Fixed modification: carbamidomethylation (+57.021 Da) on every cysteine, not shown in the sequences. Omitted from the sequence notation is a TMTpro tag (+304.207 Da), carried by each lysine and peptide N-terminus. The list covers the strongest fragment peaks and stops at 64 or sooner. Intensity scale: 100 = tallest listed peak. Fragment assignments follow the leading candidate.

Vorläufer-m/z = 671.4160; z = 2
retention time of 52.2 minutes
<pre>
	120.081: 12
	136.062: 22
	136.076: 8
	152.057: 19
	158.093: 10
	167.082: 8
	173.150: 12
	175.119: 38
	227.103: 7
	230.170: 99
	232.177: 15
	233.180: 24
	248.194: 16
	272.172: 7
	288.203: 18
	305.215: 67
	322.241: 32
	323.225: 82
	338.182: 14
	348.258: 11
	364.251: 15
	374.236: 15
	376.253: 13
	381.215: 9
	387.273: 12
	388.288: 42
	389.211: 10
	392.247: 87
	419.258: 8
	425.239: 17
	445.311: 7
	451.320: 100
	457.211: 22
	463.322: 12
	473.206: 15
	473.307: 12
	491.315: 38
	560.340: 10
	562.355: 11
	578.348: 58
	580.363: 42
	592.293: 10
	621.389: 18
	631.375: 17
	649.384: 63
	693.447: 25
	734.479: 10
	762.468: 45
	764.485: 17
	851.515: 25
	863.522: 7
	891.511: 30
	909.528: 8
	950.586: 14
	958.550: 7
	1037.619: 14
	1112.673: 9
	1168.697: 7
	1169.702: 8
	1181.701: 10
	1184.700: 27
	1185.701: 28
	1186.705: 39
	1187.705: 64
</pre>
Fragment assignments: 305.215 [cleaved tag] | 364.251 [a1] | 374.236 [y4-NH3(2+)] | 392.247 [b1] | 451.320 [y1] | 463.322 [a2] | 473.307 [b2-H2O] | 491.315 [b2] | 560.340 [b3-H2O] | 562.355 [y2-H2O] | 578.348 [b3] | 580.363 [y2] | 621.389 [a4] | 631.375 [b4-H2O] | 649.384 [b4] | 693.447 [y3] | 762.468 [b5] | 764.485 [y4] | 851.515 [y5] | 863.522 [a6] | 891.511 [b6] | 950.586 [y6]
Interpretation: SVSALEK
Estimated probability: 0.99
PTMs: only the fixed ones
Elemental formula: C47[13C]14H106N10[15N]4O18
Theoretical neutral mass: 1340.8161 Da
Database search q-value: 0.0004
Order not fixed by the main ion series: none

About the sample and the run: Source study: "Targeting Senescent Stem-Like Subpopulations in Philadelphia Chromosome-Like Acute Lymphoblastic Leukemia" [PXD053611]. The specimen is from Mus musculus. Experimental condition: run type: fraction series; material: leukemia cells from xenograft; health: CRLF2-rearranged Ph-like B-cell acute lymphoblastic leukemia; treatment: ruxolitinib in vivo; extract: TiO2 phosphopeptide enrichment; mixed channels: ruxolitinib 0, 3, 7, 28, 56 days in two xenograft models; fraction: 19. For digestion, trypsin was used. Mass spectrometer: Q Exactive HF. Fragmentation method: HCD.